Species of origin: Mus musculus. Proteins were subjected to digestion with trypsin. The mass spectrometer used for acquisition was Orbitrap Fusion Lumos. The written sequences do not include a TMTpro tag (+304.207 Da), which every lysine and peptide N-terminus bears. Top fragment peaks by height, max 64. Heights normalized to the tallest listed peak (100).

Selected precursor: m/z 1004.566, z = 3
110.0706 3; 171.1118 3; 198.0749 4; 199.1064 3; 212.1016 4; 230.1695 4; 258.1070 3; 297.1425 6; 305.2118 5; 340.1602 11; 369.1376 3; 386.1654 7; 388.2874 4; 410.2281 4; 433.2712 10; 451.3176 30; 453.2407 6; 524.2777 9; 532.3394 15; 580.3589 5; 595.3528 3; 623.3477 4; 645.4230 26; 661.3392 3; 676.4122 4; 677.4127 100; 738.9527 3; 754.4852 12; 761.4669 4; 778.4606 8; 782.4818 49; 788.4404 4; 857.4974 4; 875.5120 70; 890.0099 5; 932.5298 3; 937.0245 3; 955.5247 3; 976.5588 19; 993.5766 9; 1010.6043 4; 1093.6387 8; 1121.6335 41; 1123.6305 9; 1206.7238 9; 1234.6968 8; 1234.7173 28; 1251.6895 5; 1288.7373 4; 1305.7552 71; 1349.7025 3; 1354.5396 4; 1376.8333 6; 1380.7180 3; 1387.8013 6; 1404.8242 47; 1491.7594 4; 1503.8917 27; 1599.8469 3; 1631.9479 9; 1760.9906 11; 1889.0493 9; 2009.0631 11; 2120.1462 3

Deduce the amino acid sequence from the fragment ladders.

The precursor's neutral mass is 3010.676 Da, given m/z 1004.566 and charge 3+.

Start at 19.018 (water plus a proton) and follow the y series from the C-terminus:
y1 451.3176: +432.2998 = K(+304.21)
y2 580.3589: +129.0413 = E
y3 677.4127: +97.0538 = P
y4 778.4606: +101.0479 = T
y5 875.5120: +97.0514 = P
y6 976.5588: +101.0468 = T
y7 1123.6305: +147.0717 = F
y8 1251.6895: +128.0590 = Q
y9 1380.7180: +129.0285 = E
MH+ minus the last y ion: 1630.97 = a gap, not read here

b-ion ladder, read starting at the N-terminus, from a single proton (1.007):
b1 433.2712: +432.2639 = Q with the terminal +304.21
b2 532.3394: +99.0682 = V
b3 645.4230: +113.0836 = L/I
b4 782.4818: +137.0588 = H
b6 993.5766: +211.0948 = maybe N + P; order not shown
b7 1121.6335: +128.0569 = Q
b8 1234.7173: +113.0838 = L/I
b9 1305.7552: +71.0379 = A
b10 1404.8242: +99.0690 = V
b11 1503.8917: +99.0675 = V
b12 1631.9479: +128.0562 = Q
b13 1760.9906: +129.0427 = E
b14 1889.0493: +128.0587 = Q

These singly charged ions give only part of the sequence: QVLH<211.0948>QLAVVQEQFTPTPEK. Leu and Ile weigh the same, so both are written L.

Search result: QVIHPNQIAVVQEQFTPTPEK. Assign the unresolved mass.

PN accounts for the 211.0948 gap (calc. 211.096).
Its calculated mass is 3010.674 Da, and the precursor gives 3010.676.

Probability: 0.99
Peak labels: immonium H = 110.0706; internal AV = 171.1118; internal TP = 199.1064; internal PN = 212.1016; internal QE = 258.1070; intact tag = 305.2118; internal PNQ = 340.1602; internal QEQ = 386.1654; b1 = 433.2712; y1 = 451.3176; internal PNQI = 453.2407; internal PNQIA = 524.2777; b2 = 532.3394; y2 = 580.3589; internal PNQIAV = 623.3477; b3 = 645.4230; y3 = 677.4127; a4 = 754.4852; y4 = 778.4606; b4 = 782.4818; y5-18 = 857.4974; y5 = 875.5120; y14-18^2+ = 937.0245; y6 = 976.5588; b6 = 993.5766; a7 = 1093.6387; b7 = 1121.6335; y7 = 1123.6305; a8 = 1206.7238; b8 = 1234.7173; y8 = 1251.6895; b9-17 = 1288.7373; b9 = 1305.7552; a10 = 1376.8333; y9 = 1380.7180; b10-17 = 1387.8013; b10 = 1404.8242; y10-17 = 1491.7594; b11 = 1503.8917; b12 = 1631.9479; b13 = 1760.9906; b14 = 1889.0493; b16-17 = 2120.1462